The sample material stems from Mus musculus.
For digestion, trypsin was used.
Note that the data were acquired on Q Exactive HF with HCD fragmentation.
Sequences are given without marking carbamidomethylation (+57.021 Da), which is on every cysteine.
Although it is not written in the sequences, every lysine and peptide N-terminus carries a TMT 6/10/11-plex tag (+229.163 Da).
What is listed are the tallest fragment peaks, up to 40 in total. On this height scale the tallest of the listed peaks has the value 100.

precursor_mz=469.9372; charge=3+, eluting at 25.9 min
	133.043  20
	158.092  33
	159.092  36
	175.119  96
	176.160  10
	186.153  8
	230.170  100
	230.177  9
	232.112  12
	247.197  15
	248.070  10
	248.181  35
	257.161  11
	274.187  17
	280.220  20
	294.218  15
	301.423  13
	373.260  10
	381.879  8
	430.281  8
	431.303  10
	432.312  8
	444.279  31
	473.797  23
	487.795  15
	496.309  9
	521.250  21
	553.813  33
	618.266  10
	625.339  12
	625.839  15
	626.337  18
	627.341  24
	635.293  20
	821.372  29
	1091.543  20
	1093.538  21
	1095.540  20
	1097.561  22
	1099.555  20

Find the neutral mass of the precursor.
Mass (neutral) 1406.790 Da, computed as (m/z − 1.00728) × 3.

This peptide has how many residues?
The peptide is 7 residues long.

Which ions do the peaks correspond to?
y(1)	175.119
y(2)	274.187
y(4)	521.250
y(5)	635.293
y(6)	821.372
b(1)++	294.218
b(3)++	444.279
b(4)++	487.795
y(1)-NH3	158.092
y(2)-NH3	257.161
y(5)-NH3	618.266
immonium C(cam)	133.043
immonium W	159.092
intact tag	230.170

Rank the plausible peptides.
- KWNSCVR	99%